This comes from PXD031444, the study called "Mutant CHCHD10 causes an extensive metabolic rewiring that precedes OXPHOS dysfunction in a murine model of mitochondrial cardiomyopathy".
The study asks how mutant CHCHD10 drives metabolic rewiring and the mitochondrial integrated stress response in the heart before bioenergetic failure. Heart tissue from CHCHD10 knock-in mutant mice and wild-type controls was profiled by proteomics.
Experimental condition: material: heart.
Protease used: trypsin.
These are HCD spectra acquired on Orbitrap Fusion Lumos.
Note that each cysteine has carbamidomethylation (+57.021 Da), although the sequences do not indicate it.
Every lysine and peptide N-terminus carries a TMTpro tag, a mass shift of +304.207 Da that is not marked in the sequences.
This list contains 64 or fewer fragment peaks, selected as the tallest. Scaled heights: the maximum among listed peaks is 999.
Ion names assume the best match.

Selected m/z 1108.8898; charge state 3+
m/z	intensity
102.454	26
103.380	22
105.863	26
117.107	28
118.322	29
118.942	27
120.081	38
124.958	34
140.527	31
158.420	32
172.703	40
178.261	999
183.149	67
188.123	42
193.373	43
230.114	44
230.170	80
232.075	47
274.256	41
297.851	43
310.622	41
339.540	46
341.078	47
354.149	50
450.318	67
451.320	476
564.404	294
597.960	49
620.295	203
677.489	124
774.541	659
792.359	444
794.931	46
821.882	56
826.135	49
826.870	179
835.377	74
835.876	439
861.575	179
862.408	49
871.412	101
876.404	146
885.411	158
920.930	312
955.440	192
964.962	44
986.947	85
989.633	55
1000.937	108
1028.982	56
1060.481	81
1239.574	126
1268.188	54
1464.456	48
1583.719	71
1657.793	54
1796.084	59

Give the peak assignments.
y1 +K	451.320
y2 +L	564.404
y3 +L	677.489
y4 +P	774.541
y5 +S	861.575
y6 +Q	989.633
b7	1239.574
b7^2+	620.295
b10 +TQD	1583.719
b10^2+	792.359
b11^2+ +S	835.876
b12^2+ +V	885.411
b13^2+ +A	920.930
b14^2+ +C	1000.937
b11-H2O^2+	826.870
b12-H2O^2+	876.404
TQ internal	230.114
AC internal	232.075
Imm-F	120.081

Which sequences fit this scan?
TLRECCDTQDSVACFSTQSPLLK (99%)

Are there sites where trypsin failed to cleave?
Total missed: 1 (after R3).

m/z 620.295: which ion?
The peak at m/z 620.295 is assigned to b7^2+, which represents the first 7 residues (TLRECCD), charge 2+.

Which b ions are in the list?
b7, b10, b11, b12, b13 and b14.